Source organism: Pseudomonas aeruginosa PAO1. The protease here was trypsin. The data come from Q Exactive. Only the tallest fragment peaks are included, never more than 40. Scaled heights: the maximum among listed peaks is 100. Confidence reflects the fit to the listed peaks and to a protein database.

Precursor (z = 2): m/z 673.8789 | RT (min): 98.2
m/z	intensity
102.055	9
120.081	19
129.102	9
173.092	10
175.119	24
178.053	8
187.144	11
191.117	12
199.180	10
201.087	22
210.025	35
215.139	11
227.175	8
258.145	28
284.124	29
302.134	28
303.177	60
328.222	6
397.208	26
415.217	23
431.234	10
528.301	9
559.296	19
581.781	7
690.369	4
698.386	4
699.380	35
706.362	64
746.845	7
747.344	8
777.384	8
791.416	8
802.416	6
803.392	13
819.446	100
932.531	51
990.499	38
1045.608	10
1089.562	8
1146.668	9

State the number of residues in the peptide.
It has 11 residues.

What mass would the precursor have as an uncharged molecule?
Neutral mass: 1345.743 Da; formula: (m/z − 1.00728) × 2.

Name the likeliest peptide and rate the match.
#1 AETLILFQQQR [0.90]

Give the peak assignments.
175.119 = y1; 303.177 = y2; 431.234 = y3; 559.296 = y4; 706.362 = y5; 819.446 = y6; 932.531 = y7; 1045.608 = y8; 1146.668 = y9; 201.087 = b2; 302.134 = b3; 415.217 = b4; 528.301 = b5; 802.416 = y6-NH3; 284.124 = b3-H2O; 397.208 = b4-H2O; 173.092 = a2; 187.144 = internal-TL-CO; 199.180 = internal-LI-CO; 215.139 = internal-TL; 227.175 = internal-LI; 328.222 = internal-TLI; 102.055 = Imm-E; 120.081 = Imm-F